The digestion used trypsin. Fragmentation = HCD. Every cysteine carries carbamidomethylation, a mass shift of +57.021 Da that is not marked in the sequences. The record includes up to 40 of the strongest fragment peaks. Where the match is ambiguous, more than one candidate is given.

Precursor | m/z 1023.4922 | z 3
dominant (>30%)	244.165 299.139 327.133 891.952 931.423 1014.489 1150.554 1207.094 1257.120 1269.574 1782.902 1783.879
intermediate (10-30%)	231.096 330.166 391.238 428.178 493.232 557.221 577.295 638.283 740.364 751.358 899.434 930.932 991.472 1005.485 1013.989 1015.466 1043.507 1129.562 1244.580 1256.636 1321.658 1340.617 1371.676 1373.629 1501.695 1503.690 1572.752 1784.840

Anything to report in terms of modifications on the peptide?
No, none to report.

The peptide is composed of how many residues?
The peptide is 26 residues long.

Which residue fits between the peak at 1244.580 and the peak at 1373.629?
That is a gap of 129.049, so it matches glutamate (E) (residue mass 129.043).

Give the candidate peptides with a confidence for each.
YYTEVITNNGMPLAKEDEFLYGEFPK
Confidence: firm

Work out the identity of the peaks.
231.096 (internal TE) | 244.165 (y_2) | 299.139 (a_2) | 327.133 (b_2) | 330.166 (internal TEV) | 391.238 (y_3) | 428.178 (b_3) | 493.232 (internal YTEV) | 557.221 (b_4) | 577.295 (y_5) | 638.283 (b_5-18) | 740.364 (y_6) | 751.358 (y_12^2+) | 891.952 (y_15^2+) | 1129.562 (y_9) | 1150.554 (y_20^2+) | 1207.094 (y_21^2+) | 1244.580 (y_10) | 1256.636 (y_22^2+) | 1371.676 (y_24^2+) | 1373.629 (y_11) | 1501.695 (y_12) | 1572.752 (y_13) | 1782.902 (y_15)

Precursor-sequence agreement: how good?
Computed m/z 1023.4914, giving +0.7 ppm error.

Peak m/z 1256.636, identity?
m/z 1256.636 is labelled y_22^2+, which refers to the last 22 residues (VITNNGMPLAKEDEFLYGEFPK), charge 2+.

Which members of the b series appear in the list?
b2, b3 and b4.